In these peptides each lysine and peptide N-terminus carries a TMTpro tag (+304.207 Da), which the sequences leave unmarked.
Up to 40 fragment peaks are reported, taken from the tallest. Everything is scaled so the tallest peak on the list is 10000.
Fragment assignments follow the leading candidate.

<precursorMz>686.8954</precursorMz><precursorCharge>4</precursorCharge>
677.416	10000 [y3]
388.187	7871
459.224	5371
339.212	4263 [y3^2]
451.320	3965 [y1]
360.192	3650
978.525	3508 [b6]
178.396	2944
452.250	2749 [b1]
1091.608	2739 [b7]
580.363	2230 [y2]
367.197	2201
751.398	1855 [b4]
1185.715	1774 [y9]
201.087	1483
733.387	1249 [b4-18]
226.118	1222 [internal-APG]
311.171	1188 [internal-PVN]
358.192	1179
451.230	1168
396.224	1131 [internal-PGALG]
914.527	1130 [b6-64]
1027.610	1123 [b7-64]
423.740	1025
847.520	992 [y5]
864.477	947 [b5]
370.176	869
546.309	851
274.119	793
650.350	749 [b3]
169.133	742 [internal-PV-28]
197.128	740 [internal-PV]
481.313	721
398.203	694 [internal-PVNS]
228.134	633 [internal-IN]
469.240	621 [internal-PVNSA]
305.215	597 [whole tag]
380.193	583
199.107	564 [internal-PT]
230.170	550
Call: M[+15.9949]PTTINIPVNSAPGALGLPEK - 99%
Modified residues: oxidation on M1
Chemical formula: C110[13C]14H208N26[15N]4O36S
Precursor error: +3.1 ppm
Share of listed intensity explained: 60%
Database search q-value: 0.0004
Species: Saccharomyces cerevisiae
Order taken from the database: P2-T3, P8-A12, P13-L16, G17-L18

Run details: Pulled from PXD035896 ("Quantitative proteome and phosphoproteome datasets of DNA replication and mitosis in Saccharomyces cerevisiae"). This one is from Saccharomyces cerevisiae. The sample: strain: W303; material: cells; genotype: wild type; medium: YEPD (yeast extract, peptone, glucose); method: TMT isobaric labelling. For digestion, trypsin was used. The fragments were produced by HCD.